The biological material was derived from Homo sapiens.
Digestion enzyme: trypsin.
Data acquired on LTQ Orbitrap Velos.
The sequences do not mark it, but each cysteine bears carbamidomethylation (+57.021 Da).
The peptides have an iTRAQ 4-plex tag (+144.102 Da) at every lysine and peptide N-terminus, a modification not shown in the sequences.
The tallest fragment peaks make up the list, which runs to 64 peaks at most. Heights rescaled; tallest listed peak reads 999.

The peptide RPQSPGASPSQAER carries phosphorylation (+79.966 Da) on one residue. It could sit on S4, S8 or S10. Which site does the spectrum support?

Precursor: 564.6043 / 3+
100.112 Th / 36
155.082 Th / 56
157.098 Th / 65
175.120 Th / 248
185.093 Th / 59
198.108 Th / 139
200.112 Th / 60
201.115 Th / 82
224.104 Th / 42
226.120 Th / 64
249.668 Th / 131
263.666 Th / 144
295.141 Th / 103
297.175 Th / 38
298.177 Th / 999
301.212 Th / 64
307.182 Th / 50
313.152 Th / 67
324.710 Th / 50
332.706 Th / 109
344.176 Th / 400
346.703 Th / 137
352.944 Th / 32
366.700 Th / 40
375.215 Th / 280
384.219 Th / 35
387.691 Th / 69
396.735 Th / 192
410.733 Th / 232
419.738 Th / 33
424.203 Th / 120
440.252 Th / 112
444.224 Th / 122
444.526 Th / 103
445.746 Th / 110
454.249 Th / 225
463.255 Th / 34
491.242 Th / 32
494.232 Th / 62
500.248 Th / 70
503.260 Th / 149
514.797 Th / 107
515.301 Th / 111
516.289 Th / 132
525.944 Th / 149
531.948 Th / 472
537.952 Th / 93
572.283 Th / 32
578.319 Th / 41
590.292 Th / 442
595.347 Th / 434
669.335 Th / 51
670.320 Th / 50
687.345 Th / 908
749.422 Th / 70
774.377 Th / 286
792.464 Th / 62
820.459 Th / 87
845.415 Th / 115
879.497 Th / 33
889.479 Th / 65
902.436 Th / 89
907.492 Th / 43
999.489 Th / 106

The modification is located at S4, i.e. RPQS(ph)PGASPSQAER. Compatible with b6++ at 424.203, y7 at 774.377 and y8 at 845.415: S4. Not compatible: S8. On the basis of y6++ at 344.176, y5 at 590.292 and y6 at 687.345, the site that fits is S4, not S10.

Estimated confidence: 0.99
Ion assignments:
ion	m/z
y1	175.12
y4	503.26
y5	590.29
y6	687.35
y6++	344.18
y7	774.38
y7++	387.69
y8	845.42
y9	902.44
y10	999.49
y10++	500.25
b1	301.21
b3++	263.67
b6++	424.20
y5-H2O	572.28
y6-H2O	669.34
y6-NH3	670.32
y10-H2O++	491.24
b4-H3PO4	595.35
b4-H3PO4++	298.18
b5-H3PO4++	346.70
b6-H3PO4	749.42
b6-H3PO4++	375.22
b7-H3PO4	820.46
b7-H3PO4++	410.73
b8-H3PO4	907.49
b8-H3PO4++	454.25
b8-H2O++	494.23
precursor-H3PO4+++	531.95
int. PG	155.08
int. SP-CO	157.10
int. SP	185.09
int. PQ	226.12
int. PSQ-H2O	295.14
int. PSQ	313.15